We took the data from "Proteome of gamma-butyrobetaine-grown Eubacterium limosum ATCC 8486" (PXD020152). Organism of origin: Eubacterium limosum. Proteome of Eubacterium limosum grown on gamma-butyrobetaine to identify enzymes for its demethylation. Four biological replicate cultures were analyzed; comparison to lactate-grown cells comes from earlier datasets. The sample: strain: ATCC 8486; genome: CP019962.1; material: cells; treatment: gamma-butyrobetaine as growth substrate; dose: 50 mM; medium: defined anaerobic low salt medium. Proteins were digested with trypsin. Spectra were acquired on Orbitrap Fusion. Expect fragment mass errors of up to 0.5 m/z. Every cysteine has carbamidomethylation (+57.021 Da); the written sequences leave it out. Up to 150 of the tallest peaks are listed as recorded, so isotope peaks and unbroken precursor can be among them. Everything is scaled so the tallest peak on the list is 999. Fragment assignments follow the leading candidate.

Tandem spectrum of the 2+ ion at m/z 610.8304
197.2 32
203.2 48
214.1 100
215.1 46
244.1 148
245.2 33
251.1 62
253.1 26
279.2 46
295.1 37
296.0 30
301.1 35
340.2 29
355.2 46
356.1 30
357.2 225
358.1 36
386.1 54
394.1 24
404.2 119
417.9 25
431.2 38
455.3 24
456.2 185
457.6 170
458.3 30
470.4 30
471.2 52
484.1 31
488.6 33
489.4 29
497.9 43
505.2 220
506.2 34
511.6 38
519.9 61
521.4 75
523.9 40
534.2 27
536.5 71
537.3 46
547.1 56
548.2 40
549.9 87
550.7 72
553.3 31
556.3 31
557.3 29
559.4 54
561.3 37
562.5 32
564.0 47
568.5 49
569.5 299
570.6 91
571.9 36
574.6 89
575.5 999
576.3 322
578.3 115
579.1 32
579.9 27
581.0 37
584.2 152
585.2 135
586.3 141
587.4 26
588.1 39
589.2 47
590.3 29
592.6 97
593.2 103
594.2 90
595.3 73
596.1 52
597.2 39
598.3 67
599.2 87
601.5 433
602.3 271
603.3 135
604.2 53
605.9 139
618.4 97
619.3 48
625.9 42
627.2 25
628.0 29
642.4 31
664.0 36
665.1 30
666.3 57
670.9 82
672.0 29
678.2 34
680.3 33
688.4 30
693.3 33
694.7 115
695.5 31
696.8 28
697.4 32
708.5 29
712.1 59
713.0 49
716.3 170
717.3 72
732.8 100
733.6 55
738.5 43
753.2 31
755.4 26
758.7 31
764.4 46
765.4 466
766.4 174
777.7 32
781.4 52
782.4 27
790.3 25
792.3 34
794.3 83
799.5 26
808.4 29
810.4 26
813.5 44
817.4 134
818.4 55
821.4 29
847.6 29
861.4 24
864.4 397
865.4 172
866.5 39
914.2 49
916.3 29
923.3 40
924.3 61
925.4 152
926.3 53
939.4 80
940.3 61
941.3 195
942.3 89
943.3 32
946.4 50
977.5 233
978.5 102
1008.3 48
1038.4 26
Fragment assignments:
  404.2 y3+ +EQK
  505.2 y4+ +T
  618.4 y5+ +L
  765.4 y6+ +F
  864.4 y7+ +V
  977.5 y8+ +I
  244.1 b2+ +DQ
  357.2 b3+ +I
  456.2 b4+ +V
  716.3 b6+ +FL
  817.4 b7+ +T
  946.4 b8+ +E
  340.2 b3-NH3+
  586.3 b5-NH3+
  601.5 precursor-H2O++
  358.1 b3+ iso1
  506.2 y4+ iso1
  587.4 b5-NH3+ iso1
  619.3 y5+ iso1
  717.3 b6+ iso1
  766.4 y6+ iso1
  818.4 b7+ iso1
  865.4 y7+ iso1
  978.5 y8+ iso1
Hits:
1) DQIVFLTEQK | 99%
PTMs: none
Elemental formula: C55H89N13O18
Monoisotopic mass: 1219.6449 Da
Error: +1.1 ppm
Matched intensity: 31%
Neutral mass: 1219.646 Da